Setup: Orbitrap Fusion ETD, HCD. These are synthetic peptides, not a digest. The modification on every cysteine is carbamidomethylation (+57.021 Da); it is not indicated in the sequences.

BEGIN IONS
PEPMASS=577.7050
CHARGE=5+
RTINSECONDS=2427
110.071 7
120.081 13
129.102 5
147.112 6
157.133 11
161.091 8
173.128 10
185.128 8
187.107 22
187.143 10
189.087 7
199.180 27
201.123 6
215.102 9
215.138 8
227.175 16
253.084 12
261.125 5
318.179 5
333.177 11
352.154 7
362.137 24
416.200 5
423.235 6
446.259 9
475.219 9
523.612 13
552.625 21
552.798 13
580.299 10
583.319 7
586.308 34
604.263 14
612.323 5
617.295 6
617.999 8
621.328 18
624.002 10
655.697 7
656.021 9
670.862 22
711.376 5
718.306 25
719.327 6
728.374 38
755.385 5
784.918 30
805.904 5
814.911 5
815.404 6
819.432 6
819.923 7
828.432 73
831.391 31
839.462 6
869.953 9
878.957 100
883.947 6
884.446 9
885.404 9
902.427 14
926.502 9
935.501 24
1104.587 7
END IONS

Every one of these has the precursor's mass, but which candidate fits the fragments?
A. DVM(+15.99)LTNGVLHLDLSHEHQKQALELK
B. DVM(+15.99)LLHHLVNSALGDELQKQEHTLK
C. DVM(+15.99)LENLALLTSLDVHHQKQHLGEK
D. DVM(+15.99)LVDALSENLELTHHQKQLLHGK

C, which is DVM(+15.99)LENLALLTSLDVHHQKQHLGEK. b and y ions that find a matching peak: 6 for A, 5 for B, 25 for C and 6 for D.

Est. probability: 99%
Peaks accounted for:
H immonium: 110.07
y1-H2O: 129.10
y1: 147.11
LA-CO internal: 157.13
TS-CO internal: 161.09
SL-CO internal: 173.13
LA internal: 185.13
a2: 187.11
LT-CO internal: 187.14
TS internal: 189.09
LL-CO internal: 199.18
SL internal: 201.12
b2: 215.10
LT internal: 215.14
LL internal: 227.18
M(+15.99)L internal: 261.13
y3: 333.18
b3: 362.14
y4: 446.26
b4: 475.22
y13+++: 523.61
y14+++: 552.63
y9++: 552.80
y5: 583.32
y15+++: 586.31
b5: 604.26
y10-H2O++: 612.32
y10++: 621.33
y16+++: 624.00
y11++: 670.86
y6: 711.38
b6: 718.31
y12++: 728.37
y13++: 784.92
y14-H2O++: 819.43
y14-NH3++: 819.92
y14++: 828.43
b7: 831.39
y15-H2O++: 869.95
y15++: 878.96
b8-NH3: 885.40
b8: 902.43
y16-H2O++: 926.50
y16++: 935.50
y9: 1104.59